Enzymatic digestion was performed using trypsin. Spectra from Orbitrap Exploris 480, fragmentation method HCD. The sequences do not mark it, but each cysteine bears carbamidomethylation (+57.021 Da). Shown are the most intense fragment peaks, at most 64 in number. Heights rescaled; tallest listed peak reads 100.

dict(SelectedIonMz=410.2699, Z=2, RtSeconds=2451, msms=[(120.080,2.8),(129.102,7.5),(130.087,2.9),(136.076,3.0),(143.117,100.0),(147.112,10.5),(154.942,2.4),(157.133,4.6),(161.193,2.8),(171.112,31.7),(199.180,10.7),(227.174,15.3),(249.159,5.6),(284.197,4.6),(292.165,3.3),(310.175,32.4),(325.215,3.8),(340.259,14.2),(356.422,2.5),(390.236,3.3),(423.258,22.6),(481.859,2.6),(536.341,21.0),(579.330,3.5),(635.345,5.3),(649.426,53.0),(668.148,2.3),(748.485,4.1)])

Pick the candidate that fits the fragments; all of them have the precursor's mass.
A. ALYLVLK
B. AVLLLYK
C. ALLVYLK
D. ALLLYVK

Chosen: B (AVLLLYK).

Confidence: confident, 99%
Assigned peaks: y1-H2O 129.10; y1-NH3 130.09; imm Y 136.08; a2 143.12; y1 147.11; b2 171.11; int. LL-CO 199.18; int. LL 227.17; b3 284.20; y2-H2O 292.17; y2 310.18; y5 2+ 325.22; int. LLL 340.26; int. LLY 390.24; y3 423.26; y4 536.34; y5 649.43